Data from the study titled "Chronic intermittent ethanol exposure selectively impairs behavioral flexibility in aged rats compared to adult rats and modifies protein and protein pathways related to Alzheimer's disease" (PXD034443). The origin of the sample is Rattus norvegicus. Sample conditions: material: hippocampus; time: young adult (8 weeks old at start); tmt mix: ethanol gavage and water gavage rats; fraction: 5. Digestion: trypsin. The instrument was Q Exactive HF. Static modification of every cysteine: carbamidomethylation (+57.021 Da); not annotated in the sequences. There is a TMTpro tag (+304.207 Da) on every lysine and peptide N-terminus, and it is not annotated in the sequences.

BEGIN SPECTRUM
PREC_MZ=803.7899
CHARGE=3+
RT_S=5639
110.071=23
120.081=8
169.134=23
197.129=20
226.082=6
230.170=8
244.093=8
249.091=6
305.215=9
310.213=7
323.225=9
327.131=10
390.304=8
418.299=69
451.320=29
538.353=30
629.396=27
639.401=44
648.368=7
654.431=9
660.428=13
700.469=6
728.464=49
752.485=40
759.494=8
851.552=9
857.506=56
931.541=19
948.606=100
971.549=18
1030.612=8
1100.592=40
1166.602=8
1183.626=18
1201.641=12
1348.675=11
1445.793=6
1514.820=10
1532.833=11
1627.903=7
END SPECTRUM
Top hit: IPNVENETM[Oxidation]IPVLTSK
Assignment confidence: 0.99
Calculated mass: 2408.3482 Da | Intensity explained: 80% | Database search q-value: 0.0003 | Organism: Rattus norvegicus | Measured neutral mass: 2408.348 Da | Order taken from the database: P2-N3
Peak identities:
451.320: y1
538.353: y2
639.401: y3
752.485: y4
851.552: y5
948.606: y6
418.299: b1
629.396: b3
728.464: b4
857.506: b5
971.549: b6
1100.592: b7
1201.641: b8
1348.675: b9
1183.626: b8-H2O
390.304: a1
700.469: a4
169.134: int PV-CO
197.129: int PV
226.082: int EN-H2O
244.093: int EN
249.091: int TM[Oxidation]
310.213: int IPV
305.215: cleaved tag